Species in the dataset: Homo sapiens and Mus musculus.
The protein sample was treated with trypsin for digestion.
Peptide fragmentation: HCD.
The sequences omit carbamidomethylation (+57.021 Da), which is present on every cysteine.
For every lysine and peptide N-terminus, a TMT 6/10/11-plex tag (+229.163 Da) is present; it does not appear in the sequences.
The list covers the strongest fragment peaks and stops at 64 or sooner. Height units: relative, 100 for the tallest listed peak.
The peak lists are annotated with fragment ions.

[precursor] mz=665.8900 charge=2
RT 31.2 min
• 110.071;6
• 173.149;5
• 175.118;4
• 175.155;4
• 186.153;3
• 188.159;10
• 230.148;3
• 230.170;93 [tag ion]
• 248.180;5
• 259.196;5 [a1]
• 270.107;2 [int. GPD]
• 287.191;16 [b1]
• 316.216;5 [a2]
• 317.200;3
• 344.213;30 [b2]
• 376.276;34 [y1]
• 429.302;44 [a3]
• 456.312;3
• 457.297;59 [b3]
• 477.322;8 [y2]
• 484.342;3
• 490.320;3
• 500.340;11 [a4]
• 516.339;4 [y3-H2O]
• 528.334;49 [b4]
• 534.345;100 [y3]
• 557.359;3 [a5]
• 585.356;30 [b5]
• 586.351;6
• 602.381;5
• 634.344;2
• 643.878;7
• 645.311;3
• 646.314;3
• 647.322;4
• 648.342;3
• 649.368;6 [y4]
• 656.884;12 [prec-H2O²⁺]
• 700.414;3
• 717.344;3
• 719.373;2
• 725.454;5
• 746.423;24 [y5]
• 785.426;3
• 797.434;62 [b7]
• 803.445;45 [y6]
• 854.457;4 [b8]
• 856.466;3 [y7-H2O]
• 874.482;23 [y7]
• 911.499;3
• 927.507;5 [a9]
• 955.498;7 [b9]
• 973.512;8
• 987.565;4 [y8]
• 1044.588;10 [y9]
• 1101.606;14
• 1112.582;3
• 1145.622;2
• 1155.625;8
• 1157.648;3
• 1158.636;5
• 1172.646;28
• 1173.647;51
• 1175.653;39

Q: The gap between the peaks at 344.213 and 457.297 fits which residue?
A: Measured gap 113.084 versus residue mass 113.084: a match to leucine or isoleucine (L/I).

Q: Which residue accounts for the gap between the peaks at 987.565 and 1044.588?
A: The peaks are 57.023 apart, matching glycine (G) with residue mass 57.021.

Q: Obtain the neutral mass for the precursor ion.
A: The expression (m/z − 1.00728) × 2 evaluates to 1329.765 Da.

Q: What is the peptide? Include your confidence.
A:
1. GGLAGPDGTK: very strong

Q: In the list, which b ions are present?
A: b1, b2, b3, b4, b5, b7, b8 and b9.

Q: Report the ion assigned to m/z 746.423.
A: Peak at m/z 746.423, assigned y5: the last 5 residues (PDGTK), charge 1+.

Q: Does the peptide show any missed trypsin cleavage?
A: Missed sites: 0.

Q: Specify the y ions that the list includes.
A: y1, y2, y3, y4, y5, y6, y7, y8 and y9.